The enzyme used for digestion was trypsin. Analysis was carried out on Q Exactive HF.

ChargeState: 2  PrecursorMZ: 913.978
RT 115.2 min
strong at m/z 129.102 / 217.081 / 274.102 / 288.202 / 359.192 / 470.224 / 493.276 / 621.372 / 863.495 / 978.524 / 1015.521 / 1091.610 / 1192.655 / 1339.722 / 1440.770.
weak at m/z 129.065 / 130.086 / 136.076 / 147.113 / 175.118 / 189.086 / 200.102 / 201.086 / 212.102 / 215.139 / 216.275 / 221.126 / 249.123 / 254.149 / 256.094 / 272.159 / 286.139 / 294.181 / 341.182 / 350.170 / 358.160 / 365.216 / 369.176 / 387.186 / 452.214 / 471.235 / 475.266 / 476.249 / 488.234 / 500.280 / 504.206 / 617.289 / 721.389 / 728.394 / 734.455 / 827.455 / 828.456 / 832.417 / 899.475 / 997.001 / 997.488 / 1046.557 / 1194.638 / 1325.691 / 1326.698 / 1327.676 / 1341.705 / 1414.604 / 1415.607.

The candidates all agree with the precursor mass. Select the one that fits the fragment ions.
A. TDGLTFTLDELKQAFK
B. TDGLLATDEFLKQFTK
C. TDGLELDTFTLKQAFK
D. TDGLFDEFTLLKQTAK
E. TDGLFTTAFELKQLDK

Option A: TDGLTFTLDELKQAFK.

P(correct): 0.99
Fragment matches: 129.10 y1-H2O | 130.09 y1-NH3 | 147.11 y1 | 189.09 a2 | 200.10 int(QA) | 215.14 int(LT) | 217.08 b2 | 221.13 int(TF-CO) | 249.12 int(TF) | 254.15 int(GLT-H2O) | 256.09 b3-H2O | 272.16 int(GLT) | 274.10 b3 | 286.14 int(DGL) | 294.18 y2 | 350.17 int(TFT) | 358.16 int(LDE) | 359.19 a4 | 365.22 y3 | 369.18 b4-H2O | 387.19 b4 | 470.22 b5-H2O | 475.27 y4-H2O | 476.25 y4-NH3 | 488.23 b5 | 493.28 y4 | 617.29 b6-H2O | 621.37 y5 | 734.46 y6 | 832.42 b15-NH3^2 | 863.50 y7 | 978.52 y8 | 1091.61 y9 | 1192.66 y10 | 1339.72 y11 | 1440.77 y12